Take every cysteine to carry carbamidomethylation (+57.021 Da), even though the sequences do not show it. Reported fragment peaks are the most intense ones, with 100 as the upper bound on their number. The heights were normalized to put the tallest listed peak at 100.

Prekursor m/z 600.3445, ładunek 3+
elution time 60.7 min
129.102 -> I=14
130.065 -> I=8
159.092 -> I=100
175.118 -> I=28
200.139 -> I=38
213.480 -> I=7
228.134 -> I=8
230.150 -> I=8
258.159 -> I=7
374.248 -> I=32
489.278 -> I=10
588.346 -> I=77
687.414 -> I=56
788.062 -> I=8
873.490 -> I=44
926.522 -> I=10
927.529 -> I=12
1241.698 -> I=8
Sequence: NLTKTPSAIWVVDAKR
Est. probability: 99%
Alternatives: -
Formula: C81H135N23O23; Backbone bonds with an ion: 8 of 15; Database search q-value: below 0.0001; Protein match: 30S ribosomal protein S2 (rpsB, A0ACD4B1K3); Location: 154-169
What each peak is: immonium W at 159.09 | y1 at 175.12 | a2 at 200.14 | b2 at 228.13 | int. TK at 230.15 | y3 at 374.25 | y4 at 489.28 | y5 at 588.35 | y6 at 687.41 | y7 at 873.49 | b9 at 926.52 | y11 at 1241.70

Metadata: Organism(s): Microbacterium sp. Sample details: strain: Viu2A. Protease: trypsin. Mass spectrometer used: Q Exactive HF.